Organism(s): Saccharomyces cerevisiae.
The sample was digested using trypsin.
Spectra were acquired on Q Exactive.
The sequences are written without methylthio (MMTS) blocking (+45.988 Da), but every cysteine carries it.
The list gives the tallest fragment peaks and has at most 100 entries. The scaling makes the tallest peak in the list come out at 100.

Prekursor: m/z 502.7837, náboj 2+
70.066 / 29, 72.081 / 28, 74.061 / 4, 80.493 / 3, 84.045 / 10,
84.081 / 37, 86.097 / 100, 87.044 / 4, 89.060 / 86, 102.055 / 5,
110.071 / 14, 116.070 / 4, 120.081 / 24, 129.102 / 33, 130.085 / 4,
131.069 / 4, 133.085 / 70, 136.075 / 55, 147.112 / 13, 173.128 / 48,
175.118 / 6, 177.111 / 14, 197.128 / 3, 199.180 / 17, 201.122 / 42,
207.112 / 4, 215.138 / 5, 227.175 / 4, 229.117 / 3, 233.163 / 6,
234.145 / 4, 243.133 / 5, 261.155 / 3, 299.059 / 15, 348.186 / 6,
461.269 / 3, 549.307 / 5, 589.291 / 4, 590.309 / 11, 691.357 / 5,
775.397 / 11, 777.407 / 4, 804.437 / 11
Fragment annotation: 147.112: y1 +K | 261.155: y2 +N | 348.186: y3 +S | 461.269: y4 +L | 590.309: y5 +E | 691.357: y6 +T | 804.437: y7 +L | 201.122: b2 +SL | 129.102: y1-H2O | 130.085: y1-NH3 | 173.128: a2 | 74.061: T immonium | 84.045: E-H2O immonium | 84.081: K-NH3 immonium | 86.097: L/I immonium | 102.055: E immonium
Likeliest peptide: SLLTELSNK (prob. 99%)
PTMs: none
Precursor error: -2.1 ppm
Share of listed intensity explained: 44%
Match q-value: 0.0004
Protein's organism: Saccharomyces cerevisiae
Measured neutral mass: 1003.553 Da
Residues whose order the peaks leave open: S1-L2